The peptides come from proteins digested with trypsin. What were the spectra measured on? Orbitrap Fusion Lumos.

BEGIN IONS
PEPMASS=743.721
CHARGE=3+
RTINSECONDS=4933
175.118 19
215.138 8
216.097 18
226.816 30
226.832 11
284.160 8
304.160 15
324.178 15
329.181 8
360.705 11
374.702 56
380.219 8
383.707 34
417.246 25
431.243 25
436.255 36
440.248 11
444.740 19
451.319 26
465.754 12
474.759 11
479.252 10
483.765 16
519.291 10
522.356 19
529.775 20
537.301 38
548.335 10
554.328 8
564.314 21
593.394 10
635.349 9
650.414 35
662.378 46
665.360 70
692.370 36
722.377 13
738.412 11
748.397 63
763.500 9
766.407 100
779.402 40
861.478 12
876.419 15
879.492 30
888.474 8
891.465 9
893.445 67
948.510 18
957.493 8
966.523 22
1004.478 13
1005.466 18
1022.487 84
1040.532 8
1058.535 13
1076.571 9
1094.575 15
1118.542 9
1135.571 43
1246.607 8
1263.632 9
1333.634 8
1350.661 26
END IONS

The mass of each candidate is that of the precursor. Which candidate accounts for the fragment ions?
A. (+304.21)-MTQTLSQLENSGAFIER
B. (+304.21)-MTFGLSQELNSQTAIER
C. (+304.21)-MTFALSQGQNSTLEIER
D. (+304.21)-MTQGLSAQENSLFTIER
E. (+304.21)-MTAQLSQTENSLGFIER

A, namely (+304.21)-MTQTLSQLENSGAFIER. Matched fragment ions of the b and y series: 19 for A, 5 for B, 5 for C, 7 for D and 6 for E.

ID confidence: secure
Fragment matches: 175.118 [y1], 215.138 [int(TL)], 216.097 [int(SQ)], 304.160 [y2], 329.181 [int(LSQ)], 417.246 [y3], 436.255 [b1], 519.291 [b2-H2O], 537.301 [b2], 564.314 [y4], 635.349 [y5], 665.360 [b3], 692.370 [y6], 738.412 [a4], 748.397 [b4-H2O], 766.407 [b4], 779.402 [y7], 861.478 [b5-H2O], 876.419 [y8-NH3], 879.492 [b5], 893.445 [y8], 948.510 [b6-H2O], 966.523 [b6], 1004.478 [y9-H2O], 1005.466 [y9-NH3], 1022.487 [y9], 1076.571 [b7-H2O], 1094.575 [b7], 1118.542 [y10-NH3], 1135.571 [y10], 1246.607 [y11-NH3], 1263.632 [y11], 1333.634 [y12-NH3], 1350.661 [y12]